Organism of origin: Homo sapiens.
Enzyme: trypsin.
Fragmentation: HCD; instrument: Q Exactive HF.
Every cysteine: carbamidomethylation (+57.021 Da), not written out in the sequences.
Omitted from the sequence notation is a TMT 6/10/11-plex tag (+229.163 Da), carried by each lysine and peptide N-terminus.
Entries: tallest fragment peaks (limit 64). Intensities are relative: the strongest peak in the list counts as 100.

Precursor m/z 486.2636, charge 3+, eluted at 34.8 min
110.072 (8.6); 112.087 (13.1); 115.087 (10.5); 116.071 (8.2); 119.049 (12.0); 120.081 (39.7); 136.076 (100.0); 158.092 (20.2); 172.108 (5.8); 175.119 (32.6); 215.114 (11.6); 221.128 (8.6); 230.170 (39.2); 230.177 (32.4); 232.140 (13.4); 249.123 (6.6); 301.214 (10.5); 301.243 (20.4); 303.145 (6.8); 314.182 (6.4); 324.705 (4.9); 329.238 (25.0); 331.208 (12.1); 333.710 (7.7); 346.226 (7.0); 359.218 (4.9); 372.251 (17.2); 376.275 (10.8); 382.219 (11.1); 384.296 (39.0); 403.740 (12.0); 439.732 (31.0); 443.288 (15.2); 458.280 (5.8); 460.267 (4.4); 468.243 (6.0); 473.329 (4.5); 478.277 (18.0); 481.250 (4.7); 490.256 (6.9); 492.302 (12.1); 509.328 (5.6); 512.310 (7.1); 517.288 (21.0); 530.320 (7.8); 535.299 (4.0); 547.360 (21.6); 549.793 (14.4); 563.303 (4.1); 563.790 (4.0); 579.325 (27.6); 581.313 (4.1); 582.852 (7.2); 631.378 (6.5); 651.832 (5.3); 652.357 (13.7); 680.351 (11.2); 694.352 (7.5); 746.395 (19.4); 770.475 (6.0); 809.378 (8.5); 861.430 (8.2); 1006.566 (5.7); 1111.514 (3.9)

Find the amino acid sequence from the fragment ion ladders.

A neutral mass of 1455.769 Da follows from the precursor at m/z 486.2636 with charge 3+.

Take water plus a proton (19.018) as the start and read the y series from the C-terminus:
y1 175.119: +156.101 = R
y2 232.140: +57.021 = G
y3 331.208: +99.068 = V
y4 478.277: +147.069 = F
y5 579.325: +101.048 = T
y6 694.352: +115.027 = D
y7 809.378: +115.026 = D
Step from the final y ion to the whole peptide (MH+): 647.40 = unidentified residues

b ladder, starting at 1.007 for a proton, read from the N-terminus:
b1 329.238: +328.231 = V with the terminal +229.16
b2 492.302: +163.064 = Y

Joining the ladders at b 492.302 and y 809.378: 156.10 = R

The peptide that matches is VYRDDTFVGR, with a calculated mass of 1455.767 Da.

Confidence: 0.99
Fragment annotation: 112.09 imm R-NH3, 120.08 imm F, 136.08 imm Y, 158.09 y1-NH3, 175.12 y1, 215.11 y2-NH3, 221.13 internal-TF-CO, 230.17 tag ion, 232.14 y2, 249.12 internal-TF, 301.24 a1, 314.18 y3-NH3, 324.71 b3 2+, 329.24 b1, 331.21 y3, 382.22 b4 2+, 439.73 b5 2+, 460.27 y4-H2O, 478.28 y4, 481.25 b6-H2O 2+, 490.26 b6 2+, 492.30 b2, 563.79 b7 2+, 579.33 y5, 631.38 b3-NH3, 694.35 y6, 809.38 y7, 861.43 b5-NH3, 1111.51 y9-NH3